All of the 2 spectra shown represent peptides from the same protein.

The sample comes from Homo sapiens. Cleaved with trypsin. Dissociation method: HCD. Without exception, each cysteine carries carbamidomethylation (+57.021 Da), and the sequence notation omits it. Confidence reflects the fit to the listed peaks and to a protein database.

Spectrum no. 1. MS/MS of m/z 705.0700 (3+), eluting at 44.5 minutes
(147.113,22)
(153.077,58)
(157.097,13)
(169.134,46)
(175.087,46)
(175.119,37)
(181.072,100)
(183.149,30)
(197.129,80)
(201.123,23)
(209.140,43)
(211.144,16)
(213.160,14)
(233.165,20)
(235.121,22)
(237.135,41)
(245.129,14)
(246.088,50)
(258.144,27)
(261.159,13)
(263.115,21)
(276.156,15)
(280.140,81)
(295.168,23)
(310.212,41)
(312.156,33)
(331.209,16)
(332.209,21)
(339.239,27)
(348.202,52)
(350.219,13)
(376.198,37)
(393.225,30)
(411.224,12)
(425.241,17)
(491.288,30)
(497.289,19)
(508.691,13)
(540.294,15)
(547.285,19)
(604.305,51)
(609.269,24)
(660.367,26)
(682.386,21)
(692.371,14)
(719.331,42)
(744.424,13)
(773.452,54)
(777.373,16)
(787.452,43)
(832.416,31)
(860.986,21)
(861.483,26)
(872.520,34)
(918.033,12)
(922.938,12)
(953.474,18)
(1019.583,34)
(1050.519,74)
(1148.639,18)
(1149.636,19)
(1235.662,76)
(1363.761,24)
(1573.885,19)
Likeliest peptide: [+43.0058]-HVLFPLKSEFVILRDEK
Probability: 90%
Identified fragments:
147.113 → y1
276.156 → y2
547.285 → y4
660.367 → y5
773.452 → y6
872.520 → y7
1019.583 → y8
1148.639 → y9
1235.662 → y10
1363.761 → y11
682.386 → y11++
1573.885 → y13
787.452 → y13++
860.986 → y14++
181.072 → b1
280.140 → b2
393.225 → b3
540.294 → b4
258.144 → y2-H2O
153.077 → a1
339.239 → internal PLK
861.483 → y14++ isotope
1149.636 → y9 isotope

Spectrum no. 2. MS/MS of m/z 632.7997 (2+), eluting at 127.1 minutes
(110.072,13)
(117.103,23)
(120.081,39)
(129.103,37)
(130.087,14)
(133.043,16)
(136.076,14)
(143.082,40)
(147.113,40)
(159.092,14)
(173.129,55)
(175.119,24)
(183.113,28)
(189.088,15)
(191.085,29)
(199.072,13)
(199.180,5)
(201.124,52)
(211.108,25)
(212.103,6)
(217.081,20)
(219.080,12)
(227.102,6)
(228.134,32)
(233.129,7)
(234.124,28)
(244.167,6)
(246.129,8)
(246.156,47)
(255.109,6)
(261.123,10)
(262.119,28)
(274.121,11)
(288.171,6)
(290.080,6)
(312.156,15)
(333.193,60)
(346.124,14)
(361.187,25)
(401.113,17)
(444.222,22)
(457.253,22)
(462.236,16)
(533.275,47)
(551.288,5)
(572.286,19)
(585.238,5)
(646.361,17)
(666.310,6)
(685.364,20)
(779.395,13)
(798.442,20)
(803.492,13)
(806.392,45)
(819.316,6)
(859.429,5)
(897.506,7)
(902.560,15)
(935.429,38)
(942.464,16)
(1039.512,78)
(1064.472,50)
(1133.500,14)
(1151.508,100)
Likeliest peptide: ISEECIAQ[+0.9840]WK
Probability: 99%
Identified fragments:
147.113 → y1
333.193 → y2
462.236 → y3
533.275 → y4
646.361 → y5
806.392 → y6
935.429 → y7
1064.472 → y8
1151.508 → y9
201.124 → b2
129.103 → y1-H2O
130.087 → y1-NH3
444.222 → y3-H2O
1133.500 → y9-H2O
183.113 → b2-H2O
312.156 → b3-H2O
173.129 → a2
189.088 → internal SE-CO
199.072 → internal SE-H2O
217.081 → internal SE
246.129 → internal CI-CO
274.121 → internal CI
290.080 → internal EC
346.124 → internal SEE
133.043 → Imm-C(cam)
159.092 → Imm-W

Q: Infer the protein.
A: Tyrosine--tRNA ligase, cytoplasmic (YARS1, P54577).

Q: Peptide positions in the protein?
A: HVLFPLKSEFVILRDEK (266-282), ISEECIAQWK (497-506).

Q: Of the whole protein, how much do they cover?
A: 27 of its 528 residues (5%).